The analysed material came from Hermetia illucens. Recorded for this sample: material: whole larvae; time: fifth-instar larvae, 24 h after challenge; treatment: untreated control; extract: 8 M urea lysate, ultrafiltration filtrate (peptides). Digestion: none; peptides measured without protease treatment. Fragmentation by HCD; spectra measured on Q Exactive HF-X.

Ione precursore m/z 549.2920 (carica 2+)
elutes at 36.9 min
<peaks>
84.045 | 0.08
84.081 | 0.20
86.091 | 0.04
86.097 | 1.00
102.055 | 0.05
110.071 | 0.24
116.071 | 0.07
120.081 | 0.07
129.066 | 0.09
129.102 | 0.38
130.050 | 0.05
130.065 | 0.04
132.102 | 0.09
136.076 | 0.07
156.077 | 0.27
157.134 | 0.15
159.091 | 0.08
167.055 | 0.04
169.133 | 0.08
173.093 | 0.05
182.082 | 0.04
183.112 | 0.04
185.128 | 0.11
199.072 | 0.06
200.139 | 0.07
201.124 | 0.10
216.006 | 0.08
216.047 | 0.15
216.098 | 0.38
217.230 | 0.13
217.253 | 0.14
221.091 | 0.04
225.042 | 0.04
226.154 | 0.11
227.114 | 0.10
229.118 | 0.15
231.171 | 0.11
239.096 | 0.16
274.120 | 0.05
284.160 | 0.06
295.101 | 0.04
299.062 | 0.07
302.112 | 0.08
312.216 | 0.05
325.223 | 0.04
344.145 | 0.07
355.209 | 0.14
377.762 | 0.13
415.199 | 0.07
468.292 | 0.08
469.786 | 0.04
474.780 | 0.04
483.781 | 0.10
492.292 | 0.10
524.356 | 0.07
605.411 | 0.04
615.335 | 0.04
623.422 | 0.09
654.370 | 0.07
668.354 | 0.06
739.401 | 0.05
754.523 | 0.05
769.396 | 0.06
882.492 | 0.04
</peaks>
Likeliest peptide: TNLDWIKAH
Probability: 99%
Mods: none
Chemical formula: C50H76N14O14
Error: +2.6 ppm
Explained intensity: 40%
From protein: Aminopeptidase N (HERILL_LOCUS12509, A0A7R8V1M3)
Position in protein: 909-917
Organism: Hermetia illucens
Residues the ladder does not order: T1-N2
Marked peaks: 84.081 = imm(K-NH3) | 86.097 = imm(L/I) | 110.071 = imm(H) | 156.077 = y1 | 159.091 = imm(W) | 199.072 = b2-NH3 | 216.098 = b2 | 227.114 = y2 | 355.209 = y3 | 415.199 = LDW internal | 468.292 = y4 | 654.370 = y5 | 769.396 = y6 | 882.492 = y7